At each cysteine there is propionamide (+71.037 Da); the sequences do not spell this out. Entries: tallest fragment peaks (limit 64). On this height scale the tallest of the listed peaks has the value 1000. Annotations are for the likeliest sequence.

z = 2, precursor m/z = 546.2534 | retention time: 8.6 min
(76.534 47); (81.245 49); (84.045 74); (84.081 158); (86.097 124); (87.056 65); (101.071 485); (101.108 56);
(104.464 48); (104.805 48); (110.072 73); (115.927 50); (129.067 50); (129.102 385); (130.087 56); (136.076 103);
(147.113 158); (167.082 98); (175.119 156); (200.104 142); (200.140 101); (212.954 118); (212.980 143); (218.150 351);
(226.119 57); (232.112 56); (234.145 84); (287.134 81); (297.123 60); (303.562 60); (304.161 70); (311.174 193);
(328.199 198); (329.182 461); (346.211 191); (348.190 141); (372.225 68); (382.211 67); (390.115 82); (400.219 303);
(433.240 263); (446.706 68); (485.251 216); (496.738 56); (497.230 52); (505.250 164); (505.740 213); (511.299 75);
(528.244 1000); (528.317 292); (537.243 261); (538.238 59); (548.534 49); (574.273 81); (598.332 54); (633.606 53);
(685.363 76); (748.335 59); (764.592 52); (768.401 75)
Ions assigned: {"y1 +K": 147.113, "y2 +S": 234.145, "y3 +N": 348.190, "y4 +H": 485.251, "y5 +I": 598.332, "y6 +S": 685.363, "y1-18": 129.102, "y1-17": 130.087, "y7-64": 768.401, "b3-17": 390.115, "a1": 101.071, "a2": 232.112, "precursor-18^2": 537.243, "imm(Q-17)": 84.045, "imm(K-17)": 84.081, "imm(L/I)": 86.097, "imm(N)": 87.056, "imm(K)": 101.108, "imm(H)": 110.072}
Ranking:
1) QMM(ox)SIHNSK (probable)
2) QM(ox)MSIHNSK (unlikely)
The site of the modification is ambiguous.
PTMs: oxidation on M3; Calculated monoisotopic mass: 1090.4900 Da; Precursor mass error: +2.1 ppm; Cleavages seen: 6 of 8; Measured neutral mass: 1090.492 Da; Residues whose order the peaks leave open: Q1-M3

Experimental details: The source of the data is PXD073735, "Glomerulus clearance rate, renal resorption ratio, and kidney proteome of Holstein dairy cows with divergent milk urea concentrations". Sample species: Bos taurus. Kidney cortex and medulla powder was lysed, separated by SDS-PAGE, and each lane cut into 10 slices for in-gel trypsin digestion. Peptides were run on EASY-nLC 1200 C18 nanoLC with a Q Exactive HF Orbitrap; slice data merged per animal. The sample: strain: German Holstein; material: kidney cortex and medulla; medium: total mixed ration, 15% crude protein. Proteolysis: trypsin. Measurements were performed with Q Exactive HF as the instrument.